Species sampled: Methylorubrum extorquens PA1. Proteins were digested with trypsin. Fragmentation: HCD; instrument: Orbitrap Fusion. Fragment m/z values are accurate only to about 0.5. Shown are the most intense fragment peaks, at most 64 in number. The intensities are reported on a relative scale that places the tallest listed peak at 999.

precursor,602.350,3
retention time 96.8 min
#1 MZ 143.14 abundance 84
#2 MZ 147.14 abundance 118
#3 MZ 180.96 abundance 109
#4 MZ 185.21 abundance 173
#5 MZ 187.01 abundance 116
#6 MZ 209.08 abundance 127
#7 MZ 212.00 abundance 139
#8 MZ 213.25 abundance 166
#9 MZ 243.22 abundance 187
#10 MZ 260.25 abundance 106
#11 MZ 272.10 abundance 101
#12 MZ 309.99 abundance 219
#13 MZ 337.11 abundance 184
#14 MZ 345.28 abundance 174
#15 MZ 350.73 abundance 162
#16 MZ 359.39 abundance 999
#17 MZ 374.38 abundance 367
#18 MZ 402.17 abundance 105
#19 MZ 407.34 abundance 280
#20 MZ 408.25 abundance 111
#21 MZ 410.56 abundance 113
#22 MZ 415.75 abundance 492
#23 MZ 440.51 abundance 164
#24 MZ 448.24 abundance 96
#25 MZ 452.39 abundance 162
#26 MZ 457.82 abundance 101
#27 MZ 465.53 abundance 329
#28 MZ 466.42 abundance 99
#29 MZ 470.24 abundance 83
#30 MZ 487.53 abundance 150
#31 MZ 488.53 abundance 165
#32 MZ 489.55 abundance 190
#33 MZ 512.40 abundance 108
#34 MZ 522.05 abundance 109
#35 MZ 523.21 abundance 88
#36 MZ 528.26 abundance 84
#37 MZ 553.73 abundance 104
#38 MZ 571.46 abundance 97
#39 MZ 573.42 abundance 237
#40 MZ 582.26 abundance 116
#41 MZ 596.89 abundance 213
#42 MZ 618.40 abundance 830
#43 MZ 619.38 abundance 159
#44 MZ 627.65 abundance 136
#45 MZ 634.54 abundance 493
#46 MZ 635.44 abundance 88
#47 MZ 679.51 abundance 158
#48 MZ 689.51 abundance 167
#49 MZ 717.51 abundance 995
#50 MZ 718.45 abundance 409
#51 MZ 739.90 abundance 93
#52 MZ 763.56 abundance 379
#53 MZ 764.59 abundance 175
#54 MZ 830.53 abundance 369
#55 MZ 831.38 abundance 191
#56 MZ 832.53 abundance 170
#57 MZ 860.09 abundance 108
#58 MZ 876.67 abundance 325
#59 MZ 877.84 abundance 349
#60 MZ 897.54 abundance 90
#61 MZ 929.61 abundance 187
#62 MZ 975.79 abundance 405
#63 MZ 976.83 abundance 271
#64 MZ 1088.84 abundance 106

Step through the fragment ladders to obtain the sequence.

Since the precursor at m/z 602.350 has charge 3+, its neutral mass is 1804.028 Da.

y ions: C-terminus first, starting mass water plus a proton (19.018):
y1 147.14: +128.12 = K/Q
y2 260.25: +113.11 = L/I
y3 374.38: +114.13 = N
y4 487.53: +113.15 = L/I
y5 634.54: +147.01 = F
y6 763.56: +129.02 = E
y7 876.67: +113.11 = L/I
y8 975.79: +99.12 = V
y9 1088.84: +113.05 = L/I
Last y -> MH+ (whole peptide): 716.20 = an unread stretch

In the b series, reading runs from the N-terminus and begins at a proton (1.007):
b 407.34: +406.33 = an unread stretch
b 618.40: +211.06 = a gap that could be N + P
b 717.51: +99.11 = V
b 830.53: +113.02 = L/I
b 929.61: +99.08 = V

Reading, N- to C-terminus: {406.33}{211.06}VLVLEFLNL(K/Q) (unresolved stretches are given as masses). Each L may be isoleucine.

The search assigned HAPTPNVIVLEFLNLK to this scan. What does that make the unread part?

HAPT accounts for the 406.33 gap (calc. 406.196).
PN accounts for the 211.06 gap (calc. 211.096).
Its calculated mass is 1804.025 Da, and the precursor gives 1804.028.

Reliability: very strong, 99%
Identified fragments: 147.14 y1, 260.25 y2, 309.99 b6 2+, 359.39 b7 2+, 374.38 y3, 407.34 b4, 415.75 b8 2+, 465.53 b9 2+, 487.53 y4, 488.53 y8 2+, 522.05 b10 2+, 618.40 b6, 619.38 b6 isotope, 634.54 y5, 635.44 y5 isotope, 689.51 a7, 717.51 b7, 718.45 b7 isotope, 763.56 y6, 764.59 y6 isotope, 830.53 b8, 831.38 b8 isotope, 876.67 y7, 929.61 b9, 975.79 y8, 976.83 y8 isotope, 1088.84 y9